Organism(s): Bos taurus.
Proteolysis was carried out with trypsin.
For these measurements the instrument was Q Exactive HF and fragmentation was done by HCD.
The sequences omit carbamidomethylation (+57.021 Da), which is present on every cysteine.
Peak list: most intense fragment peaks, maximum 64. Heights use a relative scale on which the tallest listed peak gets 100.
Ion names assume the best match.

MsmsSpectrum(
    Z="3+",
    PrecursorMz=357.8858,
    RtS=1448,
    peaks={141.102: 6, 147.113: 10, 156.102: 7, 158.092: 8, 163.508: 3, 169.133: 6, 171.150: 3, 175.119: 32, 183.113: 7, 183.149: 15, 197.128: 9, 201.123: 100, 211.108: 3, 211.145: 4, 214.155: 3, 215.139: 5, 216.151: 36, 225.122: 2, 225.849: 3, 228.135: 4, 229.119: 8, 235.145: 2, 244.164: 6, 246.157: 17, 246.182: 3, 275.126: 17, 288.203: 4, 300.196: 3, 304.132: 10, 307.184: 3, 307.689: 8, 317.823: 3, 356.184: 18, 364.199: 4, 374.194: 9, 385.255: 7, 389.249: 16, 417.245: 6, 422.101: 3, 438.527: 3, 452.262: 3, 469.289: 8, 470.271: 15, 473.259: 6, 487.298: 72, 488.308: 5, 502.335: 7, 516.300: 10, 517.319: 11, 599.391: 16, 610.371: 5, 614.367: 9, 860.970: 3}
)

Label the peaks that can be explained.
- y_1 +R, 175.119
- y_2 +L, 288.203
- y_3 +T, 389.249
- y_4 +I, 502.335
- y_5 +P, 599.391
- y_5^2, 300.196
- b_2 +HH, 275.126
- b_3 +V, 374.194
- b_4 +V, 473.259
- y_1-NH3, 158.092
- b_3-H2O, 356.184

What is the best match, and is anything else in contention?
{"HHVVPITLR": "99%"}